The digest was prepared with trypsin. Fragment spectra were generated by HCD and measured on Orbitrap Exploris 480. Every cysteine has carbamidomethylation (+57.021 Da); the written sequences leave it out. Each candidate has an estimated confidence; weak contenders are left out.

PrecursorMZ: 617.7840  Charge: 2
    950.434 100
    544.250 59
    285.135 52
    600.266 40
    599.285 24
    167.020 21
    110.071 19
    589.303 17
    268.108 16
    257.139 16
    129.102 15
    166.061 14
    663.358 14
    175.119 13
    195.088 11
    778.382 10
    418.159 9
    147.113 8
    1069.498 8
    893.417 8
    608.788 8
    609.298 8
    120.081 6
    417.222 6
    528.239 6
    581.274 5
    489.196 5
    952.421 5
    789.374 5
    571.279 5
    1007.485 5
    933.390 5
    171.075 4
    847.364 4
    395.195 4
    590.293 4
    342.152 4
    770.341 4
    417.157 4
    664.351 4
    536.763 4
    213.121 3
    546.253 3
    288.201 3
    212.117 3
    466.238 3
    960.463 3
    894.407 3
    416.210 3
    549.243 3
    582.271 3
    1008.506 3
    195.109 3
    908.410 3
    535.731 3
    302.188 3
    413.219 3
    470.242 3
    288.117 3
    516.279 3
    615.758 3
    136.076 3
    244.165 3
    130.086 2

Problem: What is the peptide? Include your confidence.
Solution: FHGDDFQVNR
ID confidence: 0.99

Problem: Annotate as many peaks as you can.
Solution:
- 175.119: y1 +R
- 663.358: y5
- 778.382: y6 +D
- 893.417: y7 +D
- 950.434: y8 +G
- 544.250: y9^2+ +H
- 285.135: b2 +FH
- 535.731: y9-17^2+
- 257.139: a2
- 195.088: int(HG)
- 110.071: immonium H
- 120.081: immonium F

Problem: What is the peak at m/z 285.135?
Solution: The ion b2 accounts for m/z 285.135: the first 2 residues (FH), charge 1+.

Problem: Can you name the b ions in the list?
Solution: b2.